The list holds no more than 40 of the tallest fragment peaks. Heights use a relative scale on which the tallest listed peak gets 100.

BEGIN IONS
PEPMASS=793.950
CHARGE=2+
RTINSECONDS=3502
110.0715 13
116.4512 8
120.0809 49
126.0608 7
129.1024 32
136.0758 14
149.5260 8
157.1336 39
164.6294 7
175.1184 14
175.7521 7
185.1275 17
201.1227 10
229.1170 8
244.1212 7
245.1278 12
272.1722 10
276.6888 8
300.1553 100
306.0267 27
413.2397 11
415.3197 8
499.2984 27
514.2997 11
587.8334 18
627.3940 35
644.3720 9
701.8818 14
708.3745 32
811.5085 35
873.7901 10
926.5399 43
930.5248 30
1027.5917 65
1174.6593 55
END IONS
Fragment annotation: 175.1184 -> y1 +R; 272.1722 -> y2 +P; 499.2984 -> y4 +LN; 627.3940 -> y5 +K; 811.5085 -> y7 +AI; 926.5399 -> y8 +D; 1027.5917 -> y9 +T; 514.2997 -> y9²⁺; 1174.6593 -> y10 +F; 587.8334 -> y10²⁺; 644.3720 -> y11²⁺ +L; 701.8818 -> y12²⁺ +D; 185.1275 -> b2 +AI; 300.1553 -> b3 +D; 413.2397 -> b4 +L; 157.1336 -> a2; 201.1227 -> internal ID-CO; 229.1170 -> internal ID; 120.0809 -> F immonium
Candidates:
#1 AIDLFTDAIKLNPR, 0.99
Modified residues: none; Bond coverage: 10 of 13; Precursor neutral mass: 1585.885 Da

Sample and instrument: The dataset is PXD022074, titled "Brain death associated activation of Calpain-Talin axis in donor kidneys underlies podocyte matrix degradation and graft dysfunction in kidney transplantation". Organism(s): Homo sapiens. The proteins were cleaved with trypsin. Mass spectrometer used: Q Exactive HF.